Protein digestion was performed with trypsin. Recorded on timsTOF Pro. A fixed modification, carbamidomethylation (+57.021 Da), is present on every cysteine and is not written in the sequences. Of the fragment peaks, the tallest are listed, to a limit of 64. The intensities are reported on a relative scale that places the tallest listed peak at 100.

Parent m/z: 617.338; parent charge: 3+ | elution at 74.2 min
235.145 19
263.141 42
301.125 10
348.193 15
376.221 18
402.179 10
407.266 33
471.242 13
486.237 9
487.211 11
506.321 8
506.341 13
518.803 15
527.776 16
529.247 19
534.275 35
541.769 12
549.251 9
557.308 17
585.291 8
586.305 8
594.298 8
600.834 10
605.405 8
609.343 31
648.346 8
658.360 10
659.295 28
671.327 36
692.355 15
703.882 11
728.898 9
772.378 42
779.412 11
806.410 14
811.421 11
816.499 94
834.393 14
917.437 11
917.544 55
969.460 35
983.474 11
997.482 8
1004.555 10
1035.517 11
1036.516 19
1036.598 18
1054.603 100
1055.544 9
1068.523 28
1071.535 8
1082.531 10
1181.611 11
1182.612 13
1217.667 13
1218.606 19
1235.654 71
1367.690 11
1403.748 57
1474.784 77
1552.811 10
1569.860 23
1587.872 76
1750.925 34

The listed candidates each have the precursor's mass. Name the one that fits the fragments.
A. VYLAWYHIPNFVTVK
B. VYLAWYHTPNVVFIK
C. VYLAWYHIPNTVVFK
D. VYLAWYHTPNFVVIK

The answer is B. Matching b and y ions: 10 for A, 14 for B, 10 for C and 12 for D.

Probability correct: 99%
Annotated peaks: y3 = 407.27 | y4 = 506.34 | y5 = 605.41 | y7 = 816.50 | y8 = 917.54 | y9 = 1054.60 | y10 = 1217.67 | y10++ = 609.34 | y11 = 1403.75 | y12 = 1474.78 | y13 = 1587.87 | y14 = 1750.93 | b2 = 263.14 | b3 = 376.22 | y9-H2O = 1036.60 | y9-H2O++ = 518.80 | y10-NH3++ = 600.83 | y12-H2O++ = 728.90 | y13-H2O = 1569.86 | a2 = 235.15 | int YLA = 348.19 | int YHT = 402.18 | int WYH = 487.21 | int YLAW = 534.28 | int PNVVF = 557.31